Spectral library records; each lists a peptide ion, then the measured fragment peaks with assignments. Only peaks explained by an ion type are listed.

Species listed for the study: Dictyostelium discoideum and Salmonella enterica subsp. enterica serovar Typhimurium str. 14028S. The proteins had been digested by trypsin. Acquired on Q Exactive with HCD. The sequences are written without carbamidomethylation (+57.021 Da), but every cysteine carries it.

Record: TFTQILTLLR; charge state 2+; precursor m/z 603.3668
101.071 6 imm. Q
120.080 30 imm. F
175.118 23 y1
212.102 7 int TQ-H2O
221.128 100 a2
230.112 27 int TQ
249.122 33 b2
401.283 8 y3
419.780 6 y7-H2O^2
460.217 6 b4-H2O
502.330 10 y4
615.414 57 y5
728.498 43 y6
856.552 28 y7
957.605 63 y8
Confidence: 0.99

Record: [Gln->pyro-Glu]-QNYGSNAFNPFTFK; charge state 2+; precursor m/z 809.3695
120.080 17 imm. F
129.102 15 y1-H2O
130.085 12 y1-NH3
136.075 100 imm. Y
145.060 7 int GS
147.112 22 y1
186.087 7 int NA
202.081 3 int SN
217.133 5 int PF-CO
221.091 5 int YG
226.081 13 b2
245.127 7 int PF
262.117 3 int FN
273.118 5 int SNA
294.179 26 y2
328.163 9 int PFT-H2O
330.139 7 int GSNA
333.156 4 int NAF
346.173 12 int PFT
361.149 23 a3
389.144 31 b3
395.227 30 y3
422.166 3 int NYGS
429.138 5 b4-NH3
446.165 37 b4
515.184 8 b5-H2O
533.194 7 b5
542.292 6 y4
621.338 13 y5-H2O
629.225 7 b6-H2O
639.347 87 y5
700.264 8 b7-H2O
701.251 10 b7-NH3
718.273 46 b7
735.383 5 y6-H2O
753.390 38 y6
900.457 37 y7
971.490 22 y8
1085.532 14 y9
Confidence: 0.99

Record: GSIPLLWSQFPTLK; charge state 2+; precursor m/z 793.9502
101.071 4 imm. Q
120.080 34 imm. F
129.102 14 y1-H2O
130.086 9 y1-NH3
147.112 17 y1
159.092 4 imm. W
183.149 88 int IP-CO
201.122 4 int SI
211.143 100 int IP
215.136 4 int TL
240.133 17 b3-H2O
260.196 14 y2
324.226 44 int IPL
337.185 5 b4-H2O
355.193 17 b4
361.243 4 y3
440.284 26 y4-H2O
450.267 5 b5-H2O
458.295 66 y4
468.274 5 b5
510.303 8 int PLLW
581.360 5 b6
605.360 25 y5
665.376 24 y11^2
716.388 6 y6-NH3
733.413 6 y6
820.452 67 y7
1006.531 87 y8
1119.610 63 y9
1329.761 34 y11
Confidence: 0.99